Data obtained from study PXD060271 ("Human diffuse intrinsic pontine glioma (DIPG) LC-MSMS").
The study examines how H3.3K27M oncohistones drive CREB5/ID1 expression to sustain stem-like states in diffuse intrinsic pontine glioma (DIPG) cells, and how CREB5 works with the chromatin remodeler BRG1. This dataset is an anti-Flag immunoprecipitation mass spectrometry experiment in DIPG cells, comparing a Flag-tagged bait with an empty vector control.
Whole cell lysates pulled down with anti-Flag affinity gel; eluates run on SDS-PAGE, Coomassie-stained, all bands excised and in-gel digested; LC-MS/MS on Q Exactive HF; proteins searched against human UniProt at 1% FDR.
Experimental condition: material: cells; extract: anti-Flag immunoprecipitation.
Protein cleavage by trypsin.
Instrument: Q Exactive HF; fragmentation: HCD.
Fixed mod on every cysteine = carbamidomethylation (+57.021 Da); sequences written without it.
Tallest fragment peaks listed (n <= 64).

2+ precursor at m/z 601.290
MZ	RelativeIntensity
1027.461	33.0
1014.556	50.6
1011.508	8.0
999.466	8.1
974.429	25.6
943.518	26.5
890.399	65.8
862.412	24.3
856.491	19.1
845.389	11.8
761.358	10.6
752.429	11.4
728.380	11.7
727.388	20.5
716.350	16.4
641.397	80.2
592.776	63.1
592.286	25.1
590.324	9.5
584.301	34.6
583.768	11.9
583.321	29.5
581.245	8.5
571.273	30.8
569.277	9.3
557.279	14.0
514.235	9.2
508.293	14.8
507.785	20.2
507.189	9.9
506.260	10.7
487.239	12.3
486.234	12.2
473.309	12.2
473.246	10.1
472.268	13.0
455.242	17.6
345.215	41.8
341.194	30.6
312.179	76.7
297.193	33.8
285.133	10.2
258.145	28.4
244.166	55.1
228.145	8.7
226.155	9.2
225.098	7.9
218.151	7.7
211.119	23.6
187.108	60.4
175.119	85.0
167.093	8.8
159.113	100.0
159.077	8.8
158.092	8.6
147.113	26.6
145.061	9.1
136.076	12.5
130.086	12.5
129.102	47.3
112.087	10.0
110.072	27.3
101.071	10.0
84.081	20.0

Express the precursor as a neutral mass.
Using (m/z − 1.00728) × 2, the mass is 1200.565 Da.

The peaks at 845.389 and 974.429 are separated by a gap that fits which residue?
Measured gap 129.040 versus residue mass 129.043: a match to glutamate (E).

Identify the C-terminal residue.
R = arginine.

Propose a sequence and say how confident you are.
- AREEFQEHR | confident, 99%

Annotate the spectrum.
imm. Q (101.071), imm. H (110.072), imm. R-NH3 (112.087), y1-NH3+ (158.092), y1+ (175.119), b2-NH3+ (211.119), b2+ (228.145), y2+ (312.179), b4+ (486.234), b8++ (514.235), y4+ (569.277), precursor-H2O++ (592.286), precursor-NH3++ (592.776), y5+ (716.350), b6+ (761.358), y6+ (845.389), b7+ (890.399), y7+ (974.429), a8+ (999.466), b8+ (1027.461)

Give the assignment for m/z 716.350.
The ion at m/z 716.350 is y5+, corresponding to the last 5 residues (FQEHR), charge 1+.

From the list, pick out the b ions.
b2, b4, b6, b7 and b8.